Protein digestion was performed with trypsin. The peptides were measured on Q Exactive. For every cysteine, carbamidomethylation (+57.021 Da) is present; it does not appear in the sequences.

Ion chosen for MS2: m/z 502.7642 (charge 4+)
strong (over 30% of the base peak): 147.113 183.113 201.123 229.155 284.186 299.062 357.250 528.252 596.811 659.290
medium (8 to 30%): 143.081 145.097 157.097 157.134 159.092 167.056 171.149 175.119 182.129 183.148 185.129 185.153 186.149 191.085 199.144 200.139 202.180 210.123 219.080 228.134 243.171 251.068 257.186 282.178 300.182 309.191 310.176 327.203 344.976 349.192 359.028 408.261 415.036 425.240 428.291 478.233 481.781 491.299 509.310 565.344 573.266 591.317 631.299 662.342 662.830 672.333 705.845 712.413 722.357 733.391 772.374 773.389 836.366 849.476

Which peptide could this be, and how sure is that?
QVVVTASMDDLHFHAPIK [99%]

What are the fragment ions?
357.250 y3, 147.113 y1, 596.811 y10++, 309.191 b3-H2O, 327.203 b3, 705.845 y12++, 228.134 b2, 428.291 y4, 200.139 a2, 712.413 y6, 722.357 b13++, 210.123 b2-H2O, 481.781 y8++, 408.261 b4-H2O, 849.476 y7, 425.240 y7++, 509.310 b5-H2O, 565.344 y5, 310.176 b3-NH3, 243.171 y2-NH3

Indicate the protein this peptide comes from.
Thioesterase domain protein (MXAN_2590, Q1D964), residues 54 to 71.

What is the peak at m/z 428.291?
The peak at m/z 428.291 is assigned to y4, which represents the last 4 residues (APIK), charge 1+.